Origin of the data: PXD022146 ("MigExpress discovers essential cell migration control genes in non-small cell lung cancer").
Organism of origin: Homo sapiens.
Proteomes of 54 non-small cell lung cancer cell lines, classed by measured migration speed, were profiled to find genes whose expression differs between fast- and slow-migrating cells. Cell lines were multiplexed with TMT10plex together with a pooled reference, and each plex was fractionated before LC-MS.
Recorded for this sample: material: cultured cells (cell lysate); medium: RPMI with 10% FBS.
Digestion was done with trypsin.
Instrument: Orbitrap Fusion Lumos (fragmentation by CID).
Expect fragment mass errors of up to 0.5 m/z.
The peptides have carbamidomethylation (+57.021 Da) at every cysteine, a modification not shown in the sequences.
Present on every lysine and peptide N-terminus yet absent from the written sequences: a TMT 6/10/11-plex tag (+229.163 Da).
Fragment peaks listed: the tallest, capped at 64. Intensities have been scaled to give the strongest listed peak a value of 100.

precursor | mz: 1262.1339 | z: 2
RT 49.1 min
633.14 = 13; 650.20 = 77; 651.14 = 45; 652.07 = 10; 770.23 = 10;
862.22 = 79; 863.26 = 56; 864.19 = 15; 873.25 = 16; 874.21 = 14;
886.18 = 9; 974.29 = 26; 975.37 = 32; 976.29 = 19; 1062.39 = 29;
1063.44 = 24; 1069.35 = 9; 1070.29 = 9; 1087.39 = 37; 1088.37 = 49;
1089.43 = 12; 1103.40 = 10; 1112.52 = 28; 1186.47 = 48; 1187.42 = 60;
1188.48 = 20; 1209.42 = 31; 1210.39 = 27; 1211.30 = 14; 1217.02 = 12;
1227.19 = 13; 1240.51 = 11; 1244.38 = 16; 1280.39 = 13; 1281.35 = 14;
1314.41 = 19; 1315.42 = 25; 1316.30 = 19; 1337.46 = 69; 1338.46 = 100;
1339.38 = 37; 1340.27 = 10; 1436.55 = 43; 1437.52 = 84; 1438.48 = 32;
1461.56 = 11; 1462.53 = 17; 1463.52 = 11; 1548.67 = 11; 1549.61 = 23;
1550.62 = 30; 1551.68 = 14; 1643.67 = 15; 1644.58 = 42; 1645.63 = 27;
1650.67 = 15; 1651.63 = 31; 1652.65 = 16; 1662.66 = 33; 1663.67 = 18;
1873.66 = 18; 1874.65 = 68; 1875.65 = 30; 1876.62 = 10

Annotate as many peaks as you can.
650.20 y5; 862.22 y7; 975.37 y8; 1062.39 y9; 1209.42 y10; 1280.39 y11; 1337.46 y12; 1436.55 y13; 1549.61 y14; 1650.67 y15; 873.25 b5; 974.29 b6; 1087.39 b7; 1186.47 b8; 1314.41 b10; 1461.56 b11; 1548.67 b12; 1873.66 b15; 633.14 y5-NH3; 1069.35 b7-H2O; 1643.67 b13-H2O; 863.26 y7 13C; 976.29 y8 13C; 1063.44 y9 13C; 1210.39 y10 13C

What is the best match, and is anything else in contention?
* APWCETIVGAFSLPDQYSPR (99%)